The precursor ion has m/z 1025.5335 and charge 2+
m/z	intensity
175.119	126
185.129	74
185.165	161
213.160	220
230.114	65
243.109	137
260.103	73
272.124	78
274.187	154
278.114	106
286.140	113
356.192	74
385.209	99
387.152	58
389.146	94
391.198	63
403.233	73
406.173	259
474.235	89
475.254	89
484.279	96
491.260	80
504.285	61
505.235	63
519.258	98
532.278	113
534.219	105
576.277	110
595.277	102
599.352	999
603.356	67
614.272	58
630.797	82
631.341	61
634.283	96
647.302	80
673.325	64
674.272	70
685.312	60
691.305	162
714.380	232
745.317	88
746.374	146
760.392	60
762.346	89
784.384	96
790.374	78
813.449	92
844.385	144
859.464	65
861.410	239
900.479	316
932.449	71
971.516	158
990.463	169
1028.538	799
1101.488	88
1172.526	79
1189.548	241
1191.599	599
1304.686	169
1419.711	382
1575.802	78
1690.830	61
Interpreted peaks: 175.12: y1, 274.19: y2, 403.23: y3, 599.35: y5, 714.38: y6, 813.45: y7, 900.48: y8, 971.52: y9, 1028.54: y10, 1191.60: y11, 1304.69: y12, 1419.71: y13, 1575.80: y15, 1690.83: y16, 213.16: b2, 475.25: b4, 532.28: b5, 631.34: b6, 746.37: b7, 859.46: b8, 185.17: a2, 504.29: a5, 272.12: internal DGV, 385.21: internal GVDL, 387.15: internal DGVD
Suggested sequence: VLFDGVDLYGASVDPVEVR
Match probability: 99%
Elemental formula: C93H144N22O30
Intensity explained: 57%
Cleavages seen: 16 of 18
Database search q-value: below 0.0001
Precursor neutral mass: 2049.052 Da

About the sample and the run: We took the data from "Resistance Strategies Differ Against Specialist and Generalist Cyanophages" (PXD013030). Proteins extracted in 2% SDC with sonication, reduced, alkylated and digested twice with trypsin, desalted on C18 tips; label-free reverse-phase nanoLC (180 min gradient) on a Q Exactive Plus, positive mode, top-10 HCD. Recorded for this sample: organism: Synechococcus; treatment: cyanophage infection. Digestion of the proteins employed trypsin. MS2 fragmentation method: HCD.